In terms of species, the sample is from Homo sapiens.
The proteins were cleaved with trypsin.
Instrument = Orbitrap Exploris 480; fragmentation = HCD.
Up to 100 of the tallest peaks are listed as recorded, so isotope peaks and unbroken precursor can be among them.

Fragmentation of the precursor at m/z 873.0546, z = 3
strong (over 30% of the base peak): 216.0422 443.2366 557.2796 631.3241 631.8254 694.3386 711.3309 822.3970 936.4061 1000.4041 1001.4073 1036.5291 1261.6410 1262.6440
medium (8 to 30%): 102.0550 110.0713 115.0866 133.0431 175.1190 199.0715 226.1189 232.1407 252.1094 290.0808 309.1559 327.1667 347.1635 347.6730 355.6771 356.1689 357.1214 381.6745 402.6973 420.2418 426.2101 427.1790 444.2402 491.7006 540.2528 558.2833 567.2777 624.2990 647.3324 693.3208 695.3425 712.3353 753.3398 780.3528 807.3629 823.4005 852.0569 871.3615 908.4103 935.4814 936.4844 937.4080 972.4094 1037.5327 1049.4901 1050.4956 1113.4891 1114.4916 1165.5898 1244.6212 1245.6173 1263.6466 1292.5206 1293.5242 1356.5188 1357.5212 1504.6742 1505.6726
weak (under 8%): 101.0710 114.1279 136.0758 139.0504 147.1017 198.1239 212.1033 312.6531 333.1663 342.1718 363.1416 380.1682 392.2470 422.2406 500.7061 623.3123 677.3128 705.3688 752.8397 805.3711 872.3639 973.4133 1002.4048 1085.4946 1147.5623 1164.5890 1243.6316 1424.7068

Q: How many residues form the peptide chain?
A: 19 residues.

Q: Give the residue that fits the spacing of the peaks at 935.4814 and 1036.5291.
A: Spacing 101.0477 -> threonine (T), residue mass 101.0477.

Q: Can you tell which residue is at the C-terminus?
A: Arginine (R)

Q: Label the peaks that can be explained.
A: y(1) at 175.1190; y(2) at 232.1407; y(4) at 443.2366; y(5) at 557.2796; y(6) at 694.3386; y(6)²⁺ at 347.6730; y(7) at 822.3970; y(8) at 935.4814; y(9) at 1036.5291; y(10) at 1164.5890; y(11) at 1261.6410; y(11)²⁺ at 631.3241; y(12) at 1504.6742; y(12)²⁺ at 752.8397; b(1) at 420.2418; b(2) at 567.2777; b(3) at 624.2990; b(4) at 711.3309; b(5) at 871.3615; b(6) at 1000.4041; b(7) at 1113.4891; b(8) at 1356.5188; y(4)-NH3 at 426.2101; y(5)-NH3 at 540.2528; y(6)-NH3 at 677.3128; y(7)-NH3 at 805.3711; y(10)-NH3 at 1147.5623; y(11)-H2O at 1243.6316; y(11)-NH3 at 1244.6212; b(4)-CH4SO at 647.3324; b(4)-H2O at 693.3208; b(5)-CH4SO at 807.3629; b(6)-CH4SO at 936.4061; b(7)-CH4SO at 1049.4901; b(8)-CH4SO at 1292.5206; a(1) at 392.2470; a(6) at 972.4094; a(7) at 1085.4946; internal PQ-CO at 198.1239; internal NP at 212.1033; internal PQ at 226.1189; internal HN at 252.1094; internal C[+57.0215]E at 290.0808; internal PQT-H2O at 309.1559; internal PQT at 327.1667; internal IY[+79.9663] at 357.1214; internal QHN at 380.1682; internal PQTIQH at 705.3688; imm. Q at 101.0710; imm. E at 102.0550; imm. H at 110.0713; imm. C(cam) at 133.0431; imm. Y at 136.0758; imm. Y(ph) at 216.0422; y(4)+i at 444.2402; y(5)+i at 558.2833; y(11)²⁺+i at 631.8254; y(6)+i at 695.3425; b(4)+i at 712.3353; y(12)²⁺+i at 753.3398; y(7)+i at 823.4005; b(5)+i at 872.3639; y(8)+i at 936.4844; b(6)-CH4SO+i at 937.4080; a(6)+i at 973.4133; b(6)+i at 1001.4073; b(6)+2i at 1002.4048; y(9)+i at 1037.5327; b(7)-CH4SO+i at 1050.4956; b(7)+i at 1114.4916; y(11)-NH3+i at 1245.6173; y(11)+i at 1262.6440; y(11)+2i at 1263.6466; b(8)-CH4SO+i at 1293.5242; b(8)+i at 1357.5212; y(12)+i at 1505.6726

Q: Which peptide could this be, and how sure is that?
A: [+304.2071]-DM[+15.9949]GSC[+57.0215]EIY[+79.9663]PQTIQHNPNGR
Confidence: very strong

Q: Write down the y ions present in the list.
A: y1, y2, y4, y5, y6, y7, y8, y9, y10, y11 and y12.